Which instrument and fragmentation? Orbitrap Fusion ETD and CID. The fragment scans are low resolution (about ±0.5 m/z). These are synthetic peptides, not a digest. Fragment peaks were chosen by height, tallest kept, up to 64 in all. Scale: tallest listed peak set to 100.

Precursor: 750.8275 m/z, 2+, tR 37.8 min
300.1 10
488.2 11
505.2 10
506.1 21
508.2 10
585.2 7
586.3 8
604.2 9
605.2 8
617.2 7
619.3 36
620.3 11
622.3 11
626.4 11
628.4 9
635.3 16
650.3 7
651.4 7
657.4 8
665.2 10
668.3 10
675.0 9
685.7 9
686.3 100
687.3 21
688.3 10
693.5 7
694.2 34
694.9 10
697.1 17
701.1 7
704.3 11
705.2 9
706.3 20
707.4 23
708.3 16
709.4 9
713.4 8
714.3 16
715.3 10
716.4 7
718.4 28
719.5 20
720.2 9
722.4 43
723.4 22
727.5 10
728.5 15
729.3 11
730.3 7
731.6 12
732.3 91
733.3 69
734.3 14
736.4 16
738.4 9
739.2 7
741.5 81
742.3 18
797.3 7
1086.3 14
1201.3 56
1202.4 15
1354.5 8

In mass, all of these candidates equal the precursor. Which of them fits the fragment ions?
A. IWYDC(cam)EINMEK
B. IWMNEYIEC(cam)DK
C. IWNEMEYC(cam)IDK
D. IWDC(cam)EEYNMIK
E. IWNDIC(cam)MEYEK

Option D. b and y ion matches: 5 for A, 4 for B, 4 for C, 9 for D and 4 for E.

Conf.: near certain
Marked peaks: 686.3 b5-H2O, 741.5 precursor-H2O(2+), 1201.3 y9, 694.2 y10(2+), 687.3 b5-H2O+i, 1202.4 y9+i, 1086.3 y8, 488.2 y4-NH3, 704.3 b5, 668.3 y5, 300.1 b2, 505.2 y4, 1354.5 b10, 650.3 y5-H2O, 797.3 y6